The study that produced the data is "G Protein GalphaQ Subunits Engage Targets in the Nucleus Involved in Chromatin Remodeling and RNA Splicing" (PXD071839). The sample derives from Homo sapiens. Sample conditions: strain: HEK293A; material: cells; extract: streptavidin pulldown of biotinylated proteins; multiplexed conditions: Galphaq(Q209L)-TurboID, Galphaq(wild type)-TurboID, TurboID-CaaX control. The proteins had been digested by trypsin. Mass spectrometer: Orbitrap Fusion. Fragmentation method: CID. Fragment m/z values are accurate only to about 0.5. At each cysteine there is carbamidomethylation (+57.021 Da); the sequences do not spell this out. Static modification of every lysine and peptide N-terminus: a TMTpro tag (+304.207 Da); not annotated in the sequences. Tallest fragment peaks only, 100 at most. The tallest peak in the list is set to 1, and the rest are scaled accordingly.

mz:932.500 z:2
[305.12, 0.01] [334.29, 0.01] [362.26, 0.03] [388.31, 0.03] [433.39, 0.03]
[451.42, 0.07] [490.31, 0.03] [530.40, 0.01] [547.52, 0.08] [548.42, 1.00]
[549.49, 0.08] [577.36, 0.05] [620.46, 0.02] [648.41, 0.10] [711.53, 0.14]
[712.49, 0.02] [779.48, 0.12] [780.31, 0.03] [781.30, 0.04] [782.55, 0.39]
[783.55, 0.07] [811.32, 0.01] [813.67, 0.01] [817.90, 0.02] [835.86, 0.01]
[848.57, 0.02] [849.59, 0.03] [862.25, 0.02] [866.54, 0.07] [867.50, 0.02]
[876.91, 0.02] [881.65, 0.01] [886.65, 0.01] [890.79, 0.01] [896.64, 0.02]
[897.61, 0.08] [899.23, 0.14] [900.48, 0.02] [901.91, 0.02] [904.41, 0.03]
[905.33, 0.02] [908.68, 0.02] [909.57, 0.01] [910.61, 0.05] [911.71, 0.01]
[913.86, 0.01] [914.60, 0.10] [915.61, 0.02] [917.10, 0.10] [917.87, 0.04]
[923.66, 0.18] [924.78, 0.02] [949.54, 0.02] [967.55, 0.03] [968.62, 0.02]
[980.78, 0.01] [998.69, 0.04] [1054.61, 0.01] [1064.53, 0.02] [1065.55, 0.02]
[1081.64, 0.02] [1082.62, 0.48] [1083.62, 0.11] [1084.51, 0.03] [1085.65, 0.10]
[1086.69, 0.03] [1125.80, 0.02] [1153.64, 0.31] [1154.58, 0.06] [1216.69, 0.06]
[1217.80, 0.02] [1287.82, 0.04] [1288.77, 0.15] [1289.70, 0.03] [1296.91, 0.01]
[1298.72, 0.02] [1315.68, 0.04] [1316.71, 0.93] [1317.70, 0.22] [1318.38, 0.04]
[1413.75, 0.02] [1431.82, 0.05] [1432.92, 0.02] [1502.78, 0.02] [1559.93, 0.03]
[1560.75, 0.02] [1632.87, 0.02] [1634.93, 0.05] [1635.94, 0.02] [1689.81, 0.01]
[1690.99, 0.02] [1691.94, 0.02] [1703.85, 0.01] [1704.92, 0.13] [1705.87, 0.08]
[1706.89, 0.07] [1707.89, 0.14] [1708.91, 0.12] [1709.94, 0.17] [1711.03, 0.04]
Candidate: GAGSAMSTDAYPK
Confidence in the match: 0.99
Next best: nothing close
Elemental formula: C68[13C]14H132N16[15N]4O26S | Explained intensity: 70% | Bonds covered: 12 of 12 | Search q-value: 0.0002 | From protein: Synaptosomal-associated protein 29 (SNAP29, O95721) | Location: 179-191 | Protein's organism: Homo sapiens | Order taken from the database: none
What each peak is: 451.42 is y1 +K; 548.42 is y2 +P; 711.53 is y3 +Y; 782.55 is y4 +A; 897.61 is y5 +D; 998.69 is y6 +T; 1085.65 is y7 +S; 1216.69 is y8 +M; 1287.82 is y9 +A; 1431.82 is y11 +GS; 362.26 is b1 +G; 490.31 is b3 +AG; 577.36 is b4 +S; 648.41 is b5 +A; 779.48 is b6 +M; 866.54 is b7 +S; 967.55 is b8 +T; 1082.62 is b9 +D; 1153.64 is b10 +A; 1316.71 is b11 +Y; 848.57 is b7-H2O; 949.54 is b8-H2O; 1288.77 is a11; 923.66 is precursor-H2O²⁺; 549.49 is y2 13C; 712.49 is y3 13C; 780.31 is b6 13C; 783.55 is y4 13C; 867.50 is b7 13C; 968.62 is b8 13C; 1083.62 is b9 13C; 1086.69 is y7 13C; 1154.58 is b10 13C; 1217.80 is y8 13C; 1317.70 is b11 13C; 1432.92 is y11 13C